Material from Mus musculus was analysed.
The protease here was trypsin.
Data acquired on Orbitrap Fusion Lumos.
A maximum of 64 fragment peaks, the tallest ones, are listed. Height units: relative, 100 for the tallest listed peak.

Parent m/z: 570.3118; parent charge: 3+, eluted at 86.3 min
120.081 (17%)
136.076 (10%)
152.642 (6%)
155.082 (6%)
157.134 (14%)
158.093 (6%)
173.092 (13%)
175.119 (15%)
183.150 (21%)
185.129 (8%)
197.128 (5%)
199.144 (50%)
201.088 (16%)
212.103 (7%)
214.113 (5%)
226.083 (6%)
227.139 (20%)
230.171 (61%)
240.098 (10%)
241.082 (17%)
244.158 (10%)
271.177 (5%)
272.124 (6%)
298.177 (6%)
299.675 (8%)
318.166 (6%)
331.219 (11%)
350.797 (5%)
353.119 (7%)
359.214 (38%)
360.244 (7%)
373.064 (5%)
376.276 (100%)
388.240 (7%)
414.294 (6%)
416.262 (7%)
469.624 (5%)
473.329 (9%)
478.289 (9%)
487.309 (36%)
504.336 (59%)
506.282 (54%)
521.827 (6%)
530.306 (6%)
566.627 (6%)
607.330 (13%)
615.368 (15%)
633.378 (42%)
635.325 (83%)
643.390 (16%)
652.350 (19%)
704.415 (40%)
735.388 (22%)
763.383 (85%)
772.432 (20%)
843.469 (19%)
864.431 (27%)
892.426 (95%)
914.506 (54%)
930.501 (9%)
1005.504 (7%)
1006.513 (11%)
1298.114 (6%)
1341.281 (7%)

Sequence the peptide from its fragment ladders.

Converting the precursor at m/z 570.3118 (3+) to neutral mass gives 1707.914 Da.

The y series is read from the C-terminus and starts from water plus a proton (19.018):
y1 376.276: +357.258 = K(+229.16)
y2 504.336: +128.060 = Q
y3 633.378: +129.042 = E
y4 704.415: +71.037 = A
What remains between the final y ion and the whole peptide (MH+)? 1004.51 = a gap, not read here

The b ladder begins at 1.007 (a proton) and is read from the N-terminus:
b1 359.214: +358.207 = E with the terminal +229.16
b2 506.282: +147.068 = F
b3 635.325: +129.043 = E
b4 763.383: +128.058 = Q
b5 892.426: +129.043 = E
b6 1005.504: +113.078 = L/I

Peptide match (+229.16)-EFEQELAEQK(+229.16); calc. mass 1707.909 Da. The masses do not tell L from I, so that choice is not read from the ladders.

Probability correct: 99%
Assignments: 120.081 -> imm F; 157.134 -> internal LA-CO; 173.092 -> internal AE-CO; 185.129 -> internal LA; 201.088 -> internal AE; 230.171 -> intact tag; 244.158 -> y2-NH3++; 331.219 -> a1; 359.214 -> b1; 376.276 -> y1; 478.289 -> a2; 487.309 -> y2-NH3; 504.336 -> y2; 506.282 -> b2; 607.330 -> a3; 615.368 -> y3-H2O; 633.378 -> y3; 635.325 -> b3; 704.415 -> y4; 735.388 -> a4; 763.383 -> b4; 864.431 -> a5; 892.426 -> b5; 1005.504 -> b6